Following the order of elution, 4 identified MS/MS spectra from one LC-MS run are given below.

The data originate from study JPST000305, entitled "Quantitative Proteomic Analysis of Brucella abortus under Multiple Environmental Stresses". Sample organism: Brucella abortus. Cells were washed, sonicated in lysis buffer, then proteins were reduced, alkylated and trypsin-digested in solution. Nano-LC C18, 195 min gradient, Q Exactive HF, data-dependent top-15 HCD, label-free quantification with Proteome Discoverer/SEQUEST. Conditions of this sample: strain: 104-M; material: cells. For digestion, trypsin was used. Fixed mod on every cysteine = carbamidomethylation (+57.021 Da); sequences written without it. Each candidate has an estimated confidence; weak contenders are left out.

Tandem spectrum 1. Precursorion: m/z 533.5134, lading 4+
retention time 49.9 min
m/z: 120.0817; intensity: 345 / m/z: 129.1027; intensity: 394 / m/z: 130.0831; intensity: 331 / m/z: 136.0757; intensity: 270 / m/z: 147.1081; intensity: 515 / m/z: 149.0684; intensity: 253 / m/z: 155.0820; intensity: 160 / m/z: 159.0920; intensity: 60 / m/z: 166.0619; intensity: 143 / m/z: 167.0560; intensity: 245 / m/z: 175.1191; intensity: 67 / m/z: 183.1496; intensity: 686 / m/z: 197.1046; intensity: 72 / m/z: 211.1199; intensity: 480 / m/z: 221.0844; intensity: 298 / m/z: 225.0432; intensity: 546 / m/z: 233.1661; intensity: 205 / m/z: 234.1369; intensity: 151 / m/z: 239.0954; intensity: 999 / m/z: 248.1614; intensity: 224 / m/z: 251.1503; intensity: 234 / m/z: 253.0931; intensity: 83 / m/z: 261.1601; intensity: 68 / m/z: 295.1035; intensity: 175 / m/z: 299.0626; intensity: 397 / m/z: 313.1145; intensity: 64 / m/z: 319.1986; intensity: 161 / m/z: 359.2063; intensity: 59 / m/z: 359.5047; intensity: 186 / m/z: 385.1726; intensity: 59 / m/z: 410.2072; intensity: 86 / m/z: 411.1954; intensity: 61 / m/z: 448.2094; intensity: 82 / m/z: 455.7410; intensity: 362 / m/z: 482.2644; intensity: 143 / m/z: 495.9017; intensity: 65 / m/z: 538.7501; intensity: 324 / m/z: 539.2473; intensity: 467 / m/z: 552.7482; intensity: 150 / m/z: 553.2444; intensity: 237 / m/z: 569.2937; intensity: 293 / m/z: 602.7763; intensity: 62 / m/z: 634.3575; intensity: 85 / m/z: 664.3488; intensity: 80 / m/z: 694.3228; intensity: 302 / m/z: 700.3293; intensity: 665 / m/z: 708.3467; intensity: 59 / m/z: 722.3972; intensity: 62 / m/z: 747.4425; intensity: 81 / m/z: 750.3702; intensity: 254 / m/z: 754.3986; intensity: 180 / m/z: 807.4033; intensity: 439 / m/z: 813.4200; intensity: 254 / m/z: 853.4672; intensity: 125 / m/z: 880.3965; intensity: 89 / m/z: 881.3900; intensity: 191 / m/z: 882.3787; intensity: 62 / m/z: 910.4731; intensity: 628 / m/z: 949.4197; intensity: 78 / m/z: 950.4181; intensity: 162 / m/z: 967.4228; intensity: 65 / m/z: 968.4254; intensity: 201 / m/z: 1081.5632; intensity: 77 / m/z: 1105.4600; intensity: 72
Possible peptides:
1. QALDEHGFSHVPIMSYATK, 90%
Calculated mass: 2130.0204 Da | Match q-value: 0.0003 | Protein match: Delta-aminolevulinic acid dehydratase (hemB, Q57DZ2) | Precursor neutral mass: 2130.024 Da | Order not fixed by the main ion series: Q1-H6, G7-V11, T18-K19
Fragment matches:
m/z: 120.0817; intensity: 345; annotation: immonium F / m/z: 129.1027; intensity: 394; annotation: y1-18 / m/z: 130.0831; intensity: 331; annotation: ? / m/z: 136.0757; intensity: 270; annotation: immonium Y / m/z: 147.1081; intensity: 515; annotation: ? / m/z: 149.0684; intensity: 253; annotation: ? / m/z: 155.0820; intensity: 160; annotation: ? / m/z: 159.0920; intensity: 60; annotation: ? / m/z: 166.0619; intensity: 143; annotation: ? / m/z: 167.0560; intensity: 245; annotation: ? / m/z: 175.1191; intensity: 67; annotation: ? / m/z: 183.1496; intensity: 686; annotation: ? / m/z: 197.1046; intensity: 72; annotation: ? / m/z: 211.1199; intensity: 480; annotation: ? / m/z: 221.0844; intensity: 298; annotation: ? / m/z: 225.0432; intensity: 546; annotation: ? / m/z: 233.1661; intensity: 205; annotation: ? / m/z: 234.1369; intensity: 151; annotation: ? / m/z: 239.0954; intensity: 999; annotation: ? / m/z: 248.1614; intensity: 224; annotation: y2 / m/z: 251.1503; intensity: 234; annotation: ? / m/z: 253.0931; intensity: 83; annotation: ? / m/z: 261.1601; intensity: 68; annotation: ? / m/z: 295.1035; intensity: 175; annotation: ? / m/z: 299.0626; intensity: 397; annotation: ? / m/z: 313.1145; intensity: 64; annotation: ? / m/z: 319.1986; intensity: 161; annotation: y3 / m/z: 359.2063; intensity: 59; annotation: ? / m/z: 359.5047; intensity: 186; annotation: ? / m/z: 385.1726; intensity: 59; annotation: ? / m/z: 410.2072; intensity: 86; annotation: b4-18 / m/z: 411.1954; intensity: 61; annotation: ? / m/z: 448.2094; intensity: 82; annotation: ? / m/z: 455.7410; intensity: 362; annotation: y8^2 / m/z: 482.2644; intensity: 143; annotation: y4 / m/z: 495.9017; intensity: 65; annotation: ? / m/z: 538.7501; intensity: 324; annotation: ? / m/z: 539.2473; intensity: 467; annotation: b5-18 / m/z: 552.7482; intensity: 150; annotation: b10-18^2 / m/z: 553.2444; intensity: 237; annotation: b10-17^2 / m/z: 569.2937; intensity: 293; annotation: y5 / m/z: 602.7763; intensity: 62; annotation: b11-17^2 / m/z: 634.3575; intensity: 85; annotation: ? / m/z: 664.3488; intensity: 80; annotation: ? / m/z: 694.3228; intensity: 302; annotation: b6 / m/z: 700.3293; intensity: 665; annotation: y6 / m/z: 708.3467; intensity: 59; annotation: ? / m/z: 722.3972; intensity: 62; annotation: ? / m/z: 747.4425; intensity: 81; annotation: ? / m/z: 750.3702; intensity: 254; annotation: ? / m/z: 754.3986; intensity: 180; annotation: ? / m/z: 807.4033; intensity: 439; annotation: ? / m/z: 813.4200; intensity: 254; annotation: y7 / m/z: 853.4672; intensity: 125; annotation: ? / m/z: 880.3965; intensity: 89; annotation: b8-18 / m/z: 881.3900; intensity: 191; annotation: b8-17 / m/z: 882.3787; intensity: 62; annotation: ? / m/z: 910.4731; intensity: 628; annotation: y8 / m/z: 949.4197; intensity: 78; annotation: ? / m/z: 950.4181; intensity: 162; annotation: ? / m/z: 967.4228; intensity: 65; annotation: b9-18 / m/z: 968.4254; intensity: 201; annotation: ? / m/z: 1081.5632; intensity: 77; annotation: ? / m/z: 1105.4600; intensity: 72; annotation: ?

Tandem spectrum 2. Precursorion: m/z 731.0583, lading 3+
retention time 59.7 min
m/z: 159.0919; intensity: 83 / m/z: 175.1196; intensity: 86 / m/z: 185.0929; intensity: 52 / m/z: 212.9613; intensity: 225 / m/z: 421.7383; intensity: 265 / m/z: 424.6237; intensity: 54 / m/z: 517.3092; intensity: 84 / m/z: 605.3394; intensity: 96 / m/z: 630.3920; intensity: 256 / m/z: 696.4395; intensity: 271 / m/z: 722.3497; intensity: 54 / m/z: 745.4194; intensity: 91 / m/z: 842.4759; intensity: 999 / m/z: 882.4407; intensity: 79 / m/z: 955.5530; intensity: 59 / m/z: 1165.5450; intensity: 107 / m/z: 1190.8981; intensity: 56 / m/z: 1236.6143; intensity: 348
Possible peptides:
1. LASALMHGTPDAALPDITQIR, 90%
Calculated mass: 2190.1467 Da | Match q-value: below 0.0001 | Protein match: DUF58 domain-containing protein (BruAb1_1546, Q57BW1) | Precursor neutral mass: 2190.153 Da | Order not fixed by the main ion series: L1-T9, P10-A12, T18-I20
Fragment matches:
m/z: 159.0919; intensity: 83; annotation: ? / m/z: 175.1196; intensity: 86; annotation: y1 / m/z: 185.0929; intensity: 52; annotation: ? / m/z: 212.9613; intensity: 225; annotation: ? / m/z: 421.7383; intensity: 265; annotation: y7^2 / m/z: 424.6237; intensity: 54; annotation: ? / m/z: 517.3092; intensity: 84; annotation: y4 / m/z: 605.3394; intensity: 96; annotation: ? / m/z: 630.3920; intensity: 256; annotation: y5 / m/z: 696.4395; intensity: 271; annotation: ? / m/z: 722.3497; intensity: 54; annotation: ? / m/z: 745.4194; intensity: 91; annotation: y6 / m/z: 842.4759; intensity: 999; annotation: y7 / m/z: 882.4407; intensity: 79; annotation: b9 / m/z: 955.5530; intensity: 59; annotation: y8 / m/z: 1165.5450; intensity: 107; annotation: b12 / m/z: 1190.8981; intensity: 56; annotation: ? / m/z: 1236.6143; intensity: 348; annotation: b13

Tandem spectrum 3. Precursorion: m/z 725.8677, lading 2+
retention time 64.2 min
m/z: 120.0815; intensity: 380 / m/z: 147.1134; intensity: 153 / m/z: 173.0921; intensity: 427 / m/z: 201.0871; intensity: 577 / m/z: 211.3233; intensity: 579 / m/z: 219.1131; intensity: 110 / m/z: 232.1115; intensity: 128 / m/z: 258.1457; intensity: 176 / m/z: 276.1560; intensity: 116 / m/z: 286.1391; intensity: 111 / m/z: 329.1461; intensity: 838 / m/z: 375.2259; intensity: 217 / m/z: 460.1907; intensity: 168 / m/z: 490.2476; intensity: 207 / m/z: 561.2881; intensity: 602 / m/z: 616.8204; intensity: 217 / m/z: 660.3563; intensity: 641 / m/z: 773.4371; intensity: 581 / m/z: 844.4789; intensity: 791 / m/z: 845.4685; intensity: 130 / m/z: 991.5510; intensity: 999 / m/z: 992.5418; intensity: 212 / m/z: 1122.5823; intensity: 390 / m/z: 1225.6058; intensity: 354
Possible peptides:
1. AEQMFALVADVEK, 99%
Calculated mass: 1449.7174 Da | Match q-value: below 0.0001 | Protein match: Coenzyme Q-binding protein COQ10 START domain-containing protein (BruAb1_1129, Q57D16) | Precursor neutral mass: 1449.721 Da | Order not fixed by the main ion series: A1-E2
Fragment matches:
m/z: 120.0815; intensity: 380; annotation: immonium F / m/z: 147.1134; intensity: 153; annotation: y1 / m/z: 173.0921; intensity: 427; annotation: a2 / m/z: 201.0871; intensity: 577; annotation: b2 / m/z: 211.3233; intensity: 579; annotation: ? / m/z: 219.1131; intensity: 110; annotation: int FA / m/z: 232.1115; intensity: 128; annotation: ? / m/z: 258.1457; intensity: 176; annotation: y2-18 / m/z: 276.1560; intensity: 116; annotation: y2 / m/z: 286.1391; intensity: 111; annotation: int VAD / m/z: 329.1461; intensity: 838; annotation: b3 / m/z: 375.2259; intensity: 217; annotation: y3 / m/z: 460.1907; intensity: 168; annotation: b4 / m/z: 490.2476; intensity: 207; annotation: y4 / m/z: 561.2881; intensity: 602; annotation: y5 / m/z: 616.8204; intensity: 217; annotation: y11-18^2 / m/z: 660.3563; intensity: 641; annotation: y6 / m/z: 773.4371; intensity: 581; annotation: y7 / m/z: 844.4789; intensity: 791; annotation: y8 / m/z: 845.4685; intensity: 130; annotation: ? / m/z: 991.5510; intensity: 999; annotation: y9 / m/z: 992.5418; intensity: 212; annotation: ? / m/z: 1122.5823; intensity: 390; annotation: y10 / m/z: 1225.6058; intensity: 354; annotation: ?

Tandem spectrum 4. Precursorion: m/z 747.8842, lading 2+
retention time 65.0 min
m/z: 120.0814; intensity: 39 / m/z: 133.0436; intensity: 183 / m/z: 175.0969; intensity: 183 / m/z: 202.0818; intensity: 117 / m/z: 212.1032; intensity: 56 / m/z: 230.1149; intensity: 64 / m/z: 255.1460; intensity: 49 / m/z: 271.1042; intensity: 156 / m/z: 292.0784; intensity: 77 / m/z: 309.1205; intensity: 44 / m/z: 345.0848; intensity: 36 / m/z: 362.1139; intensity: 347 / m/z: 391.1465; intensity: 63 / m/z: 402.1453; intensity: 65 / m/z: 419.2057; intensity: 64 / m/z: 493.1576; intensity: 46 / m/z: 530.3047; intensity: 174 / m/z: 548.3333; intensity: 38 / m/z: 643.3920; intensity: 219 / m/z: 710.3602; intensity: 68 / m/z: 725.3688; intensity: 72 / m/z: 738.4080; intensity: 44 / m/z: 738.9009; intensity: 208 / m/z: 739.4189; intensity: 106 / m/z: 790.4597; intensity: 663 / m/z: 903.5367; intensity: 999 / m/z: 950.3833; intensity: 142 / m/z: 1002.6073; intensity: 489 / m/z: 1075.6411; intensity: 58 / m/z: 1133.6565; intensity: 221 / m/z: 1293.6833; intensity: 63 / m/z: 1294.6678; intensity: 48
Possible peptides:
1. SNCMVIFINQIR, 99%
Calculated mass: 1493.7483 Da | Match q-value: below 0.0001 | Protein match: Protein RecA (recA, P0DN85) | Precursor neutral mass: 1493.754 Da | Order not fixed by the main ion series: S1-N2, N9-R12
Fragment matches:
m/z: 120.0814; intensity: 39; annotation: immonium F / m/z: 133.0436; intensity: 183; annotation: immonium C(cam) / m/z: 175.0969; intensity: 183; annotation: ? / m/z: 202.0818; intensity: 117; annotation: b2 / m/z: 212.1032; intensity: 56; annotation: ? / m/z: 230.1149; intensity: 64; annotation: ? / m/z: 255.1460; intensity: 49; annotation: ? / m/z: 271.1042; intensity: 156; annotation: ? / m/z: 292.0784; intensity: 77; annotation: int CM / m/z: 309.1205; intensity: 44; annotation: ? / m/z: 345.0848; intensity: 36; annotation: b3-17 / m/z: 362.1139; intensity: 347; annotation: b3 / m/z: 391.1465; intensity: 63; annotation: int CMV / m/z: 402.1453; intensity: 65; annotation: ? / m/z: 419.2057; intensity: 64; annotation: ? / m/z: 493.1576; intensity: 46; annotation: b4 / m/z: 530.3047; intensity: 174; annotation: y4 / m/z: 548.3333; intensity: 38; annotation: ? / m/z: 643.3920; intensity: 219; annotation: y5 / m/z: 710.3602; intensity: 68; annotation: ? / m/z: 725.3688; intensity: 72; annotation: ? / m/z: 738.4080; intensity: 44; annotation: ? / m/z: 738.9009; intensity: 208; annotation: ? / m/z: 739.4189; intensity: 106; annotation: ? / m/z: 790.4597; intensity: 663; annotation: y6 / m/z: 903.5367; intensity: 999; annotation: y7 / m/z: 950.3833; intensity: 142; annotation: ? / m/z: 1002.6073; intensity: 489; annotation: y8 / m/z: 1075.6411; intensity: 58; annotation: ? / m/z: 1133.6565; intensity: 221; annotation: y9 / m/z: 1293.6833; intensity: 63; annotation: y10 / m/z: 1294.6678; intensity: 48; annotation: ?